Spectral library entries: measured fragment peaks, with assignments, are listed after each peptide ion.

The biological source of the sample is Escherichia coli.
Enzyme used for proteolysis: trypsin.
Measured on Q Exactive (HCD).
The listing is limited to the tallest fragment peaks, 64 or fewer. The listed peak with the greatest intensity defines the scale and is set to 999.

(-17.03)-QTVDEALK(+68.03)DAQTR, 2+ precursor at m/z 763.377
"104.053","57"
"110.072","82"
"120.081","89"
"129.102","236"
"130.086","55"
"136.076","62"
"147.113","113"
"152.107","672"
"153.066","30"
"169.097","29"
"169.133","75"
"170.092","211"
"171.113","31"
"175.119","259" = y1+
"185.056","55"
"197.129","50"
"201.123","44" = internal-TV
"212.103","101"
"215.103","200" = internal-VD
"217.082","48" = internal-DE-CO
"218.097","99"
"245.077","906" = internal-DE
"256.092","44"
"266.151","87"
"276.166","260" = y2+
"284.160","52" = a3+
"294.145","205" = b3-H2O+
"298.102","51" = internal-DEA-H2O
"298.175","76"
"312.155","184" = b3+
"316.114","416" = internal-DEA
"344.146","117" = internal-VDE
"377.167","54"
"381.176","108"
"392.155","53"
"404.226","209" = y3+
"415.181","66" = internal-VDEA
"422.205","95"
"427.182","536" = b4+
"450.250","52" = y7++
"475.262","552" = y4+
"528.232","56" = a5+
"538.211","71" = b5-H2O+
"556.225","509" = b5+
"581.258","58"
"590.289","999" = y5+
"590.728","57"
"609.251","102" = b6-H2O+
"627.262","348" = b6+
"720.441","130"
"740.346","45" = b7+
"769.380","43" = y6-NH3+
"786.411","927" = y6+
"882.463","31" = y7-NH3+
"899.494","687" = y7+
"970.530","470" = y8+
"972.526","55"
"973.486","76"
"1015.497","59"
"1022.996","28"
"1023.505","54"
"1099.578","122" = y9+
"1128.578","51"
"1214.591","86" = y10+
Estimated confidence: 99%

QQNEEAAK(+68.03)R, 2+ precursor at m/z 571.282
"101.071","46" = a1+
"102.056","57" = imm E
"110.072","151"
"112.087","49" = imm R-NH3
"120.081","51"
"129.066","174"
"129.103","227"
"130.086","99"
"136.076","67"
"143.118","46"
"145.097","45"
"147.113","188"
"152.107","999"
"157.134","55"
"158.093","62" = y1-NH3+
"169.134","165"
"171.149","83"
"175.119","584" = y1+
"195.077","51"
"199.144","55"
"201.124","51"
"212.103","88"
"214.155","86"
"216.098","94" = internal-NE-CO
"222.088","89"
"223.071","56"
"226.083","168" = internal-NE-H2O
"237.135","106"
"240.098","312" = b2-NH3+
"244.093","274" = internal-NE
"254.148","74"
"308.162","55"
"309.120","58"
"311.172","68"
"325.187","139"
"330.167","55"
"337.114","178"
"354.141","301" = b3-NH3+
"354.216","66" = y2-NH3+
"355.120","74"
"356.109","46"
"371.240","282" = y2+
"373.135","92" = internal-NEE
"396.226","56"
"425.209","106"
"442.278","539" = y3+
"443.726","47"
"466.158","93"
"483.183","177" = b4-NH3+
"513.315","820" = y4+
"523.302","68"
"553.312","167"
"560.164","58"
"577.193","46"
"595.202","46"
"600.347","56"
"624.345","83" = y5-H2O+
"642.357","599" = y5+
"753.390","118" = y6-H2O+
"771.402","193" = y6+
"846.450","51"
"868.421","57" = y7-NH3+
"885.446","98" = y7+
"945.507","73"
Estimated confidence: 99%